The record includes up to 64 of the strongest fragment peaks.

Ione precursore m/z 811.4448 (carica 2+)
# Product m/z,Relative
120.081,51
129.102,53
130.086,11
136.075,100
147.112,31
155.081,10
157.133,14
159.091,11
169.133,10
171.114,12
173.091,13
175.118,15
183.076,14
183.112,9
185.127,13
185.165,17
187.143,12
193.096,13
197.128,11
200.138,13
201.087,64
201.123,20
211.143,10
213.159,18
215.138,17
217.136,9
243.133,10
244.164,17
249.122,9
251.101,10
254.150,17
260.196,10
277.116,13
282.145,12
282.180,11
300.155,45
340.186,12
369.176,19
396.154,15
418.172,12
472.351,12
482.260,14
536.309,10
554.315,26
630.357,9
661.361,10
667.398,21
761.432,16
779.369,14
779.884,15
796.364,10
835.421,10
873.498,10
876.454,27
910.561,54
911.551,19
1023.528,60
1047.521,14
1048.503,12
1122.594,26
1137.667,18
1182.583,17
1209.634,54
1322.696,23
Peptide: EAVLSVFDSSDIVIK (high)
Modifications: none | Formula: C73H120N16O25 | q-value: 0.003
Peaks accounted for: 120.08: imm. F | 129.10: y1-H2O | 130.09: y1-NH3 | 147.11: y1 | 173.09: a2 | 183.08: b2-H2O | 201.09: b2 | 260.20: y2 | 282.15: b3-H2O | 300.16: b3 | 472.35: y4 | 482.26: b5-H2O | 761.43: y7 | 876.45: y8 | 1023.53: y9 | 1122.59: y10 | 1209.63: y11 | 1322.70: y12

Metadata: Sampled organism(s): Bacillus atrophaeus ATCC 9372. Experimental condition: strain: ATCC 9372; material: spores; extract: SDS-PAGE single band, trypsin digest. Cleaved with trypsin. MS instrument: Q Exactive HF.